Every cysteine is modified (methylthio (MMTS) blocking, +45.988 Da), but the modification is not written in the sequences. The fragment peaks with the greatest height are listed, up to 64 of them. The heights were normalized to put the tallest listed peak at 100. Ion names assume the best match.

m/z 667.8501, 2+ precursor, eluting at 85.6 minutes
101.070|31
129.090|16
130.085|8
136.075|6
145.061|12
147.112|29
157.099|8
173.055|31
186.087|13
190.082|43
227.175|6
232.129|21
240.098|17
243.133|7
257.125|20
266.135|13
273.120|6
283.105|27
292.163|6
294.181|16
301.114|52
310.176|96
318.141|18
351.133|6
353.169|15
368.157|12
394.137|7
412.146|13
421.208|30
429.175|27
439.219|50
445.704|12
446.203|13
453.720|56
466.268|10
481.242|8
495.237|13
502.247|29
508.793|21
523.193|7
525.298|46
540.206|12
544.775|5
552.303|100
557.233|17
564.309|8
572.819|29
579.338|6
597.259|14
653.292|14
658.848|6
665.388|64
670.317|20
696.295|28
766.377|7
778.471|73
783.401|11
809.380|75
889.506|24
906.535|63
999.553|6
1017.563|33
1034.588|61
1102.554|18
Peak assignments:
y4	552.303
y2	310.176
y6	778.471
y5	665.388
y7	906.535
y8	1034.588
b3	301.114
y3	439.219
y8-NH3	1017.563
Q immonium	101.070
b2	173.055
y3-H2O	421.208
y1	147.112
y9-H2O(2+)	572.819
b4	429.175
b3-H2O	283.105
y7-NH3	889.506
y8-H2O(2+)	508.793
internal-QQ	257.125
b6	670.317
b5	557.233
b6-NH3	653.292
internal-GQ	186.087
b4-NH3	412.146
a2	145.061
b5-NH3	540.206
b7	783.401
y1-NH3	130.085
internal-LE	243.133
b7-NH3	766.377
Y immonium	136.075
precursor-H2O(2+)	658.848
internal-LI	227.175
a3	273.120
ID: DGQQQLILEYK
How sure: confident, 99%
Calculated mass: 1333.6878 Da
Precursor error: -1.6 ppm
Cleavages seen: 9 of 10
Protein's organism: Heligmosomoides polygyrus
Stretches of unproven order: D1-G2

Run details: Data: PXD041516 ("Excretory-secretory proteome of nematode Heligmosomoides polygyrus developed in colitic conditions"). The sample was sourced from Heligmosomoides polygyrus bakeri. Proteolysis: trypsin. Run on LTQ Orbitrap Elite.